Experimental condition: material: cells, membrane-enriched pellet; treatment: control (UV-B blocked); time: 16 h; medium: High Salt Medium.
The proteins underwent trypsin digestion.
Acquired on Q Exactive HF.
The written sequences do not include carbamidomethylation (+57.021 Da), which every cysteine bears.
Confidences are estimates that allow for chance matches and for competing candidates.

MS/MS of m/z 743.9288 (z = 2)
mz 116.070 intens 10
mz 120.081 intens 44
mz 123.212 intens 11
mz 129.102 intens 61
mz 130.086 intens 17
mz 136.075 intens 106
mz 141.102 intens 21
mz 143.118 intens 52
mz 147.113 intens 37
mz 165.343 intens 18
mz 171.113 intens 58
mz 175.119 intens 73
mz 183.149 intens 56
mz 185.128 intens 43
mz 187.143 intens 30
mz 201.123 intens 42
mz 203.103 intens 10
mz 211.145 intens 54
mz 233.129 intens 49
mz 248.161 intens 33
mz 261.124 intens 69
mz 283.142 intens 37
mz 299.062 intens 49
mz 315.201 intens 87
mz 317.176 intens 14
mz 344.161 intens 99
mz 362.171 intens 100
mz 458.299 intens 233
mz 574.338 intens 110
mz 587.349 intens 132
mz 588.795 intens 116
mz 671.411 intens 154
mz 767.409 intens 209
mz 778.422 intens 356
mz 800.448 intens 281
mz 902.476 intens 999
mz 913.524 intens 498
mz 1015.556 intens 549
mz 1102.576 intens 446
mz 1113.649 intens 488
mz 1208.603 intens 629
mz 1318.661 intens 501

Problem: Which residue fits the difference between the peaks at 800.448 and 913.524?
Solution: The step is 113.076; leucine or isoleucine (L/I) has residue mass 113.084 and matches it.

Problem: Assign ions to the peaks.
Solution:
147.113  y1 +K
248.161  y2 +T
458.299  y4 +PL
671.411  y6 +VN
800.448  y7 +E
913.524  y8 +I
1113.649  y10 +TV
211.145  b2 +LP
129.102  y1-H2O
130.086  y1-NH3
183.149  a2
344.161  internal-PYT-H2O
362.171  internal-PYT
136.075  imm. Y

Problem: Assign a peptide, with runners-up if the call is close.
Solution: {"LPYTVIEVNPLTK": 0.99}
Another precursor seems to contribute: AVESSLWEVEALR [z=2] - b2 171.113, y1 175.119, y5 587.349, y7 902.476, y8 1015.556, y11 1318.661